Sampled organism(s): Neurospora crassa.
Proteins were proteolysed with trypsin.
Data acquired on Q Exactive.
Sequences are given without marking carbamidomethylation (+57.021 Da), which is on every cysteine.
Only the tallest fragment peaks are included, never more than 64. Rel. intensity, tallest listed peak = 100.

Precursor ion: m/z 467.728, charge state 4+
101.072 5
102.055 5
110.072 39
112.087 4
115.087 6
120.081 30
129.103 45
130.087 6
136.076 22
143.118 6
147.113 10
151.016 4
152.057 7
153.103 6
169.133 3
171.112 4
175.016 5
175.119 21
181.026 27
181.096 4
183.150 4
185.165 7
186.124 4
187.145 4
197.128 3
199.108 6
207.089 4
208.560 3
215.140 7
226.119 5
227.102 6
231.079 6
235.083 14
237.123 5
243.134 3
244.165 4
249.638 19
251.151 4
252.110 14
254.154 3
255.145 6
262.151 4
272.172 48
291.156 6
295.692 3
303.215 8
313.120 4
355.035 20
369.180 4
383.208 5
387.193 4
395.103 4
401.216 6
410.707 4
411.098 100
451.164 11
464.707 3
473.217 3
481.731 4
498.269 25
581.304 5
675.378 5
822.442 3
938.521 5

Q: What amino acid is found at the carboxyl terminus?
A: R = arginine.

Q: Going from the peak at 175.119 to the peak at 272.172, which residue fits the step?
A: The two peaks differ by 97.053; this matches proline (P), residue mass 97.053.

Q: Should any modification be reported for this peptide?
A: The answer is yes: phosphorylation on T11.

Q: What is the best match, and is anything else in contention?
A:
1) NHNSQRPQVKT(+79.97)PEPR (almost certain, 99%)

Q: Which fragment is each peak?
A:
  272.172 y2
  110.072 imm. H
  498.269 y4
  175.119 y1
  249.638 y4 2+
  252.110 b2
  235.083 b2-NH3
  255.145 y2-NH3
  401.216 y3
  291.156 y5-H3PO4 2+
  383.208 y3-H2O
  581.304 y5-H3PO4
  102.055 imm. E
  101.072 imm. Q
  369.180 b6 2+
  112.087 imm. R-NH3
  481.731 b8 2+
  473.217 b8-NH3 2+

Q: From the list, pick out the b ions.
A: b2, b6 and b8.